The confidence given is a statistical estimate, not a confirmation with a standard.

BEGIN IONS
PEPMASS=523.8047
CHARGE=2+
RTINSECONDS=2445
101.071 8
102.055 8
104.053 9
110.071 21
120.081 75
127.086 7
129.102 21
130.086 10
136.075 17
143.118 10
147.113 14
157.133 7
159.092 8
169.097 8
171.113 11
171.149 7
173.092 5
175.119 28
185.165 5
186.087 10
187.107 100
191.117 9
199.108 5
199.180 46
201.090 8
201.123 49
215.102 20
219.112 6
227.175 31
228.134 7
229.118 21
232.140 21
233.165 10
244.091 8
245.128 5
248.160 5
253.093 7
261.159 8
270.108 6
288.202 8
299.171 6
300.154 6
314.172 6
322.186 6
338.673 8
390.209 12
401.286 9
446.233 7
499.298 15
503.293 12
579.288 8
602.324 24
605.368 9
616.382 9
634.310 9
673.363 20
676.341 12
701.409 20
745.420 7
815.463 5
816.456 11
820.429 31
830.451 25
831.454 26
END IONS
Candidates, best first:
1) LLFAGVVDGR, probability 99%
Modified residues: none | Mass error: +2.7 ppm | Intensity explained: 31% | Bonds covered: 6 of 9 | Stretches of unproven order: G5-V6, V7-D8
Marked peaks:
ion	m/z
Imm-F	120.08
y_1	175.12
a_2	199.18
b_2	227.18
internal AGV	228.13
y_2	232.14
internal VVD	314.17
y_4	446.23
y_6	602.32
y_7	673.36
b_8	815.46
y_8	820.43

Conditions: Sampled organism(s): Arabidopsis thaliana. The sample: material: anthers; time: flower stage 12-15; genotype: QQS overexpression (35S:QQS-Flag); extract: anti-FLAG immunoprecipitation. Digestion: trypsin. Fragmentation was carried out by HCD, with LTQ as the instrument.